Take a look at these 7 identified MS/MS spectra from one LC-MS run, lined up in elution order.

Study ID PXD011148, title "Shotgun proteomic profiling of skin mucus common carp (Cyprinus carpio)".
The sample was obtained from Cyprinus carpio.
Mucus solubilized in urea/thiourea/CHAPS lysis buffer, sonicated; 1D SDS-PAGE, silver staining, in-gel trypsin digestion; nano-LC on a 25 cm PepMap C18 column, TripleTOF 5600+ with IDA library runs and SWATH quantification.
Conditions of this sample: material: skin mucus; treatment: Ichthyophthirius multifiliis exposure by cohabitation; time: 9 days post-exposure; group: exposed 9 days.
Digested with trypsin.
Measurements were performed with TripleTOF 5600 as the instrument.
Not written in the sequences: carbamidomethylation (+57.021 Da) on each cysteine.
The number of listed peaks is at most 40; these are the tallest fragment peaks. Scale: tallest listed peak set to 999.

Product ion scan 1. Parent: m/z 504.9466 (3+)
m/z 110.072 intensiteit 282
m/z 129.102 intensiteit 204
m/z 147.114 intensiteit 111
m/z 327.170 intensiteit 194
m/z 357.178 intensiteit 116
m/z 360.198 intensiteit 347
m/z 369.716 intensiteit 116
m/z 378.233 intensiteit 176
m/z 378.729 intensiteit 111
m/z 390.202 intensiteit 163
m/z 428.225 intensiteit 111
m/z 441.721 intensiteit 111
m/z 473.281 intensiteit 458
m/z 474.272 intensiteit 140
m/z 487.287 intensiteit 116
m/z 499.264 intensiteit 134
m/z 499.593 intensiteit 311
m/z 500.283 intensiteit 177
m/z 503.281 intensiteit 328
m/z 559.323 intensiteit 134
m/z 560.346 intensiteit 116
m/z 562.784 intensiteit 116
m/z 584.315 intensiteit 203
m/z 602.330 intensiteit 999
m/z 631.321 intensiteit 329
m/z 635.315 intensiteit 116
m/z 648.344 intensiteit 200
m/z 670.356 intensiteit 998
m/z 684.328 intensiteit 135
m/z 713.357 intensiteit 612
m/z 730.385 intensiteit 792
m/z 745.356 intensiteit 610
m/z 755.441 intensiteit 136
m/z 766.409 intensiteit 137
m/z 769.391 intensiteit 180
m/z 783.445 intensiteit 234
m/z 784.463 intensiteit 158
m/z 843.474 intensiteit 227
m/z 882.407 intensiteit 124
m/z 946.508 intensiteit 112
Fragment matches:
- y3, 360.198
- y4, 473.281
- y5, 602.330
- y6, 730.385
- y7, 843.474
- b6, 670.356
- b7, 783.445
- y5-H2O, 584.315
- y6-NH3, 713.357
- y6-NH3²⁺, 357.178
- b6-NH3²⁺, 327.170
- b7-NH3, 766.409
- precursor-NH3³⁺, 499.264
Match: KRAEGQLQELNAR - probable
Monoisotopic mass: 1511.8168 Da | Residues whose order the peaks leave open: K1-Q6, N11-R13

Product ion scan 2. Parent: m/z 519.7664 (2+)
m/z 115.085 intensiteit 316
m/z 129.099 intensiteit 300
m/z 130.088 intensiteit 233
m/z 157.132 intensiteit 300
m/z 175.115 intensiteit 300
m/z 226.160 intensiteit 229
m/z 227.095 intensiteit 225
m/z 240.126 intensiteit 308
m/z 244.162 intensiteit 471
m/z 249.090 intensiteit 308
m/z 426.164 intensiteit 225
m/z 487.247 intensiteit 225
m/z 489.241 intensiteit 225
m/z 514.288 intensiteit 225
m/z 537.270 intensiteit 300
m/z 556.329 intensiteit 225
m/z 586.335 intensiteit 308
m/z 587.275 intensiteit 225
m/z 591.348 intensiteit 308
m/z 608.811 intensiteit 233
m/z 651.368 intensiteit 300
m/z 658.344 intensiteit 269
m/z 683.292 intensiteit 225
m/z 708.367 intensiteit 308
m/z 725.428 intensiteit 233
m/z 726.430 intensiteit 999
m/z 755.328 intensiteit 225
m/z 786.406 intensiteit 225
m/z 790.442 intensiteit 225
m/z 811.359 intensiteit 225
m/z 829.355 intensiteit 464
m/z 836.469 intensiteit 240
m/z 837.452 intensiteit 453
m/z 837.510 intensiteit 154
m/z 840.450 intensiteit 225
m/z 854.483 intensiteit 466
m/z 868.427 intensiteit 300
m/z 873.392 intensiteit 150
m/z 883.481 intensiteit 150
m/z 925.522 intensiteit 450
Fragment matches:
- y2, 244.162
- y5, 591.348
- y7, 790.442
- b2, 249.090
- y1-NH3, 130.088
Match: M[Oxidation]TAQAYIPK - probable
Monoisotopic mass: 1037.5216 Da | Residues whose order the peaks leave open: M1-T2, A3-Q4, A5-I7, P8-K9

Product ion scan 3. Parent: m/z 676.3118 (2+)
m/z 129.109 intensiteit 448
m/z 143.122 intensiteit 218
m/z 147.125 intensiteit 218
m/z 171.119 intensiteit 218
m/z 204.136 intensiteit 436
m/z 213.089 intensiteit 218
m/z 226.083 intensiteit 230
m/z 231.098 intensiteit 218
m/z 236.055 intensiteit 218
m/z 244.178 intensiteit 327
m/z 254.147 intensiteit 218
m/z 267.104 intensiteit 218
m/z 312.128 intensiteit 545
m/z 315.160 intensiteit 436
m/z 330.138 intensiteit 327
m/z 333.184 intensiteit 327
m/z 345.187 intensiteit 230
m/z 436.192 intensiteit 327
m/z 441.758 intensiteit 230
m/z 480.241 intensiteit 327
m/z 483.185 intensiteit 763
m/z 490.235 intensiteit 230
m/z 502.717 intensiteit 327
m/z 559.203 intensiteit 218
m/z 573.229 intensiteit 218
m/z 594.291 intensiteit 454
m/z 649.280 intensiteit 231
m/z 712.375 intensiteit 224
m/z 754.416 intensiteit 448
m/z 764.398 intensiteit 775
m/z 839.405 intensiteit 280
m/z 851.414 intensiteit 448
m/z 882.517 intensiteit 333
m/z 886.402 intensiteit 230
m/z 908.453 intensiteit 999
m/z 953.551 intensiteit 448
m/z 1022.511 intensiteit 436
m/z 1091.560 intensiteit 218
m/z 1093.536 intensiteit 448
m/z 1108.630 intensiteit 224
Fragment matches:
- y2, 204.136
- y3, 333.184
- y4, 480.241
- y5, 594.291
- y7, 764.398
- y8, 851.414
- y9, 908.453
- y10, 1022.511
- y11, 1093.536
- b3, 330.138
- y6-H2O²⁺, 345.187
- b5-H2O, 483.185
- a2, 231.098
Match: EEANGSGINFEGK - secure
Monoisotopic mass: 1350.6052 Da | Residues whose order the peaks leave open: G7-I8, G12-K13

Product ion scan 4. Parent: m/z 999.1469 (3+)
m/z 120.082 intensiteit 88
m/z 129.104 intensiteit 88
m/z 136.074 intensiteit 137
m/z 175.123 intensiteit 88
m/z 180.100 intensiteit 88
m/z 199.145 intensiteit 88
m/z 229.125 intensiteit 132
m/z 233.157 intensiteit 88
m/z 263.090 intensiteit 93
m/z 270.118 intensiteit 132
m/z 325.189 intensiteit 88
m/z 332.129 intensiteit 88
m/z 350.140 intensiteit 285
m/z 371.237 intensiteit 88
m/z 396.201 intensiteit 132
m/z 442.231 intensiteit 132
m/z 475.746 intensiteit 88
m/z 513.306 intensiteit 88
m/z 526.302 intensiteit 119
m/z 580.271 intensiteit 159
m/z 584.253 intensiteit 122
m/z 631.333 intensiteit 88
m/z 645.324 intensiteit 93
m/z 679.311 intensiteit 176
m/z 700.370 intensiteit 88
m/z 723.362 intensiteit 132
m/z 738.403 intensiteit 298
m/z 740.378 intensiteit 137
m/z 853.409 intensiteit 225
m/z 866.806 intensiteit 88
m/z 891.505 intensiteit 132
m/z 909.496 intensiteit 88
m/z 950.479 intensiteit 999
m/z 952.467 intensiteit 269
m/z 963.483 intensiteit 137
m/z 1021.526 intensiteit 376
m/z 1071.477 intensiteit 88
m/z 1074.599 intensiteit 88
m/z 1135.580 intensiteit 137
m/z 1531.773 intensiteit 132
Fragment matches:
- y1, 175.123
- y6, 738.403
- y8²⁺, 475.746
- y9, 1021.526
- b3, 350.140
- b8, 950.479
- b3-H2O, 332.129
- F immonium, 120.082
Match: SDFIM[Oxidation]LNLVHETTDDNLAPDGFYVPR - probable
Monoisotopic mass: 2994.4069 Da | Residues whose order the peaks leave open: S1-F3, I4-L8, V9-L17, P19-D20, G21-P25

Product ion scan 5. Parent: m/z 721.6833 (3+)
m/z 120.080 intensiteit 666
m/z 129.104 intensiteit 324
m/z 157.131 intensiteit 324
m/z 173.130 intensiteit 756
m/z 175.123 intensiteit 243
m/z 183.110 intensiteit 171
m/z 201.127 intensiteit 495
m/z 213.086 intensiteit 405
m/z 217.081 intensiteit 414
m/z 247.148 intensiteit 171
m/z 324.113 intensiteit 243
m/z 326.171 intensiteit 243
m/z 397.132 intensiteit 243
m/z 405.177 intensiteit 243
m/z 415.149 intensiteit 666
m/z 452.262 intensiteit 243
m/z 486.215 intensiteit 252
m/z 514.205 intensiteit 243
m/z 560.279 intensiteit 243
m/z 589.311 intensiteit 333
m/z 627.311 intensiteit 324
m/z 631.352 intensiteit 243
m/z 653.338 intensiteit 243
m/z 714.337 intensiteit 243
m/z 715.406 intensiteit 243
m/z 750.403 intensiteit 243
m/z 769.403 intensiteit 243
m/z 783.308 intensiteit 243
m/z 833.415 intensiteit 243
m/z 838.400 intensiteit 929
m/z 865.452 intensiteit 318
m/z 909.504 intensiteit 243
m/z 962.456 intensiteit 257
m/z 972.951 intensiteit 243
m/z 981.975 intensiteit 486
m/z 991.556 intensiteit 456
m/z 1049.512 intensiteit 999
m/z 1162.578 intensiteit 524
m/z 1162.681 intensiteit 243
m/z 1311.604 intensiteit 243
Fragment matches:
- y3²⁺, 183.110
- y5, 589.311
- y9, 1049.512
- y10, 1162.578
- y15²⁺, 838.400
- y18²⁺, 981.975
- b2, 201.127
- y1-H2O, 129.104
- y18-H2O²⁺, 972.951
- a2, 173.130
- int(PDSD), 415.149
- F immonium, 120.080
Match: SIGTEPDSDVLSEIMHSFAK - probable
Monoisotopic mass: 2162.0201 Da | Residues whose order the peaks leave open: S1-I2, G3-E5, P6-V10, S12-M15, H16-S17, F18-K20

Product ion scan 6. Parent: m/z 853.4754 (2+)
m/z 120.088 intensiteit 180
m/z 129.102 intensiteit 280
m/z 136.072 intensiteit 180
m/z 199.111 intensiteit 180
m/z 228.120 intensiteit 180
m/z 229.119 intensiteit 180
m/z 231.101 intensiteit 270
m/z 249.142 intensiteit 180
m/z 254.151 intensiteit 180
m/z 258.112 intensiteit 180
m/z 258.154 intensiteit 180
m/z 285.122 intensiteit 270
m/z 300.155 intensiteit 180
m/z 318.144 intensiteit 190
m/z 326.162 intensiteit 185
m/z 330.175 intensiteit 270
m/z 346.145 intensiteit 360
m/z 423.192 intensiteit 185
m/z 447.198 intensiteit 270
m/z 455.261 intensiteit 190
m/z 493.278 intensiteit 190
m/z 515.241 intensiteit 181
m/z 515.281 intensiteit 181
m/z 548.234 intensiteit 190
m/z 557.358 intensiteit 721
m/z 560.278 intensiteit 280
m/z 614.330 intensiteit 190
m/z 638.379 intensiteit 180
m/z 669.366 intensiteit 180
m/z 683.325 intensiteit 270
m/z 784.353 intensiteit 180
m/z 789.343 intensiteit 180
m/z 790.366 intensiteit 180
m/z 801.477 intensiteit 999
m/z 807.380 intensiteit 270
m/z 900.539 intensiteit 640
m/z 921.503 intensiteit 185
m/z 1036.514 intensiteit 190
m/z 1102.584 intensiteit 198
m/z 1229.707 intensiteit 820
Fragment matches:
- y5, 557.358
- y7, 801.477
- y8, 900.539
- y11, 1229.707
- y1-H2O, 129.102
- b3-H2O, 346.145
- b5-H2O, 560.278
Match: EFSITEVVPFPISLK - probable
Monoisotopic mass: 1704.9338 Da | Residues whose order the peaks leave open: E1-I4, T5-V7, P9-F10, P11-K15

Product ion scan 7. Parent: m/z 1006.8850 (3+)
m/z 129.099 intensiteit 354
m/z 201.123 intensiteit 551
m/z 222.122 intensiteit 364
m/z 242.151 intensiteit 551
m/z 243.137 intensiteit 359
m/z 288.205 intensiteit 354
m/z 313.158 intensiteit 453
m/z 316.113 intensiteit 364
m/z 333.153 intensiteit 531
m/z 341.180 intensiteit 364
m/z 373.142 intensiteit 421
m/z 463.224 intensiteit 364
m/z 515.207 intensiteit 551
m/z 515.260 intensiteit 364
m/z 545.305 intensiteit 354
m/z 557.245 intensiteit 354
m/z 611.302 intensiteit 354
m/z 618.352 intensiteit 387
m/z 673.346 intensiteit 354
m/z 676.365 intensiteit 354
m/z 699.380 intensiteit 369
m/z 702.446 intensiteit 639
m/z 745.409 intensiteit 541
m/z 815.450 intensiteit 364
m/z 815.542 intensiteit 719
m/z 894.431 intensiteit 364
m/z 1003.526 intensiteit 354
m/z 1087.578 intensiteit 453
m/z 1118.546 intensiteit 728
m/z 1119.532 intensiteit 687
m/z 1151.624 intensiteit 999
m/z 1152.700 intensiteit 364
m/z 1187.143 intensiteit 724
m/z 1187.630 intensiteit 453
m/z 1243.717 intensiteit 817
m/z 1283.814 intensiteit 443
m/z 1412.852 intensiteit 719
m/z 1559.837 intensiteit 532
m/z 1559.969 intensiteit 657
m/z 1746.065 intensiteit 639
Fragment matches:
- y6, 702.446
- y7, 815.542
- y11, 1283.814
- y12, 1412.852
- y21²⁺, 1151.624
- y22²⁺, 1187.143
- y23²⁺, 1243.717
- b2, 201.123
- y10-H2O, 1152.700
- b5-H2O, 515.260
- b7-H2O, 699.380
- int(LAG), 242.151
- int(DAE), 316.113
- int(FGQ), 333.153
Match: SLFGQLAGADAEISVFELQNILNKVITK - probable
Monoisotopic mass: 3017.6437 Da | Residues whose order the peaks leave open: S1-L2, F3-Q5, G8-F16, L18-I21, N23-K28